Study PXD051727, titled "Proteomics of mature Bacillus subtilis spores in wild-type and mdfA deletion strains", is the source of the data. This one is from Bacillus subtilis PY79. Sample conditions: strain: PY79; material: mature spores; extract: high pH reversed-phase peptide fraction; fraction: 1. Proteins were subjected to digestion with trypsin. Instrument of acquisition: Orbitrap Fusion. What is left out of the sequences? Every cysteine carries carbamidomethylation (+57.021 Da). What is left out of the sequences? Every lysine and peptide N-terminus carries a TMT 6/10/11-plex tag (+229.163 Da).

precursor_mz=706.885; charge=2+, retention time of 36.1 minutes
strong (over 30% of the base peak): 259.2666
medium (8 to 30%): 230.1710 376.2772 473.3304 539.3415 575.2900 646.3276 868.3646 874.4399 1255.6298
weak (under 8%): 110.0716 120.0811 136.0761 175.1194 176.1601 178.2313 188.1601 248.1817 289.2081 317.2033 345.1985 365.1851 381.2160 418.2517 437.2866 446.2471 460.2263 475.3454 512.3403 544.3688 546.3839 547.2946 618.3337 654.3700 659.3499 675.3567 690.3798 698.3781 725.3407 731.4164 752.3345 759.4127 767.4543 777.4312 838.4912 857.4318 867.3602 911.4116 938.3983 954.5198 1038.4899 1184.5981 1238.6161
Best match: SEEALN[+0.9840]YK (prob. 99%)
Formula: C57[13C]8H103N11[15N]2O21
Monoisotopic mass: 1411.7601 Da
Matched intensity: 41%
Interpreted peaks:
136.0761	Y immonium
230.1710	tag ion
289.2081	a1
317.2033	b1
376.2772	y1
418.2517	a2
446.2471	b2
539.3415	y2
547.2946	a3
575.2900	b3
618.3337	a4
646.3276	b4
654.3700	y3
698.3781	prec-NH3 2+
731.4164	a5
759.4127	b5
767.4543	y4
838.4912	y5
874.4399	b6